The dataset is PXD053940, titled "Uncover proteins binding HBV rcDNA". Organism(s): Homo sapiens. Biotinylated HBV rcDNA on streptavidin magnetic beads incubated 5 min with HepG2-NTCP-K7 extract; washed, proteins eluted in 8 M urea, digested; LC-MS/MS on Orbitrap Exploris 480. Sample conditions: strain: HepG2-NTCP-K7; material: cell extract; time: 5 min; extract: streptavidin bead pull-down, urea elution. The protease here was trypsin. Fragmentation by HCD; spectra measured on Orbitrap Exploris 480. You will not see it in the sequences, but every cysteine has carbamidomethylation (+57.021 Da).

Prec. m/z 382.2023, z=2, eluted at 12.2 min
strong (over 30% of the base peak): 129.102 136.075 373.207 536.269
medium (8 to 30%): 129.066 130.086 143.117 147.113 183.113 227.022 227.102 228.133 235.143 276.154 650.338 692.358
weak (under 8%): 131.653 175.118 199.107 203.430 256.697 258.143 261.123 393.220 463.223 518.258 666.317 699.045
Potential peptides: {"AGVYPEK": 0.99}
Mass error: -1.5 ppm | Explained intensity: 76% | Bond coverage: 6 of 6 | Protein match: Dynamin-2 (DNM2, P50570) | Location: 623-629 | Taxon: Homo sapiens | Precursor neutral mass: 762.390 Da | Stretches of unproven order: none
Peak labels: 129.07 is b2, 129.10 is y1-18, 130.09 is y1-17, 136.08 is imm. Y, 147.11 is y1, 199.11 is int PE-28, 227.10 is int PE, 228.13 is b3, 258.14 is y2-18, 261.12 is int YP, 276.15 is y2, 373.21 is y3, 518.26 is y4-18, 536.27 is y4, 692.36 is y6